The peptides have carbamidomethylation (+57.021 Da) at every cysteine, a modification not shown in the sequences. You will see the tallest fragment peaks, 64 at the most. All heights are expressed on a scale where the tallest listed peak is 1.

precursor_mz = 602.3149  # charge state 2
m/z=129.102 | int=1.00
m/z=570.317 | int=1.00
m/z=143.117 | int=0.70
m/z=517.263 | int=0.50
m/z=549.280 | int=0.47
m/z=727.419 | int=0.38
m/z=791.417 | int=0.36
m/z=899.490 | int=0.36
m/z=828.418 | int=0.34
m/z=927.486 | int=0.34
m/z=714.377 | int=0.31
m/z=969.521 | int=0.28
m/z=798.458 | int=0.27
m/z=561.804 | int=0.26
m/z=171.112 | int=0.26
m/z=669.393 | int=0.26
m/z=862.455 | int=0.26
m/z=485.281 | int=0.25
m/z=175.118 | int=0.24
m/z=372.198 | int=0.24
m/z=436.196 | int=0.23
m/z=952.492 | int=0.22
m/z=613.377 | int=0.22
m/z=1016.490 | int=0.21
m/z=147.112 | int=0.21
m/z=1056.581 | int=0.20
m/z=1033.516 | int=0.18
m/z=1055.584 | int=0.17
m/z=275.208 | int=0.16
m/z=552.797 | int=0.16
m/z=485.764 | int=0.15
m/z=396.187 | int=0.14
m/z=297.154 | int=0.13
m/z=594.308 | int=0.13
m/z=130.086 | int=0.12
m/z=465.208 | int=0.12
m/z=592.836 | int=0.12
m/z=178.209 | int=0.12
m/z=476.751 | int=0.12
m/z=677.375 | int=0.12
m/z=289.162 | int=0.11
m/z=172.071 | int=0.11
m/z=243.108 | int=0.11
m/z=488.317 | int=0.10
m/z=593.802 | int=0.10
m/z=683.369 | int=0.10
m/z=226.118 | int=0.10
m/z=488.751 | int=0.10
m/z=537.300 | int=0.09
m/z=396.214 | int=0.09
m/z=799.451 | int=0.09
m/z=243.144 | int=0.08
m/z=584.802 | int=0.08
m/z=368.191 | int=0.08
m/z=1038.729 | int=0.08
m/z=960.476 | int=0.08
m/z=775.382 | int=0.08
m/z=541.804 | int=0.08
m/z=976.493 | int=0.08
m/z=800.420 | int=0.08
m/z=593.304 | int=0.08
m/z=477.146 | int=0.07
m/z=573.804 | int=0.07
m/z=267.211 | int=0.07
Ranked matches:
1) GLGNANKIM(+15.99)NR 99%
Chemical formula: C48H86N18O16S
Calculated monoisotopic mass: 1202.6190 Da
Mass error: -3.1 ppm
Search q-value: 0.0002
From protein: Cytosol non-specific dipeptidase (Fjoh_2400, A5FH86)
Organism: Flavobacterium johnsoniae
Precursor neutral mass: 1202.615 Da
Stretches of unproven order: none
What each peak is: y1 (175.118), y2 (289.162), y3 (436.196), y4 (549.280), y5 (677.375), y6 (791.417), y6²⁺ (396.214), y7 (862.455), y8 (976.493), y8²⁺ (488.751), y9 (1033.516), y9²⁺ (517.263), y10²⁺ (573.804), b2 (171.112), y3-CH4SO (372.198), y4-CH4SO (485.281), y5-CH4SO (613.377), y6-CH4SO (727.419), y7-CH4SO (798.458), y9-CH4SO (969.521), y9-NH3 (1016.490), y10-CH4SO²⁺ (541.804), b5-NH3 (396.187), a2 (143.117), prec-CH4SO²⁺ (570.317), prec-H2O²⁺ (593.304), prec-NH3²⁺ (593.802), int. GNA (243.108), prec-NH3²⁺ 13C (594.308)
Another precursor seems to contribute: LRSEIDNVKK, 2+, precursor 601.35. Ions: y1 (147.112), y2 (275.208), y4 (488.317), b6 (714.377), b7 (828.418), b8 (927.486), b9 (1055.584)

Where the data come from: The sample was prepared from Flavobacterium johnsoniae UW101. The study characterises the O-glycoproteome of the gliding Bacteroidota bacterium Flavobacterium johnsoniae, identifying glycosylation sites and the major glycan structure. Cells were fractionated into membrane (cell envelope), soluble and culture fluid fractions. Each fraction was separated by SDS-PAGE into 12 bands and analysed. Digest: trypsin. Measured on Orbitrap Fusion Lumos.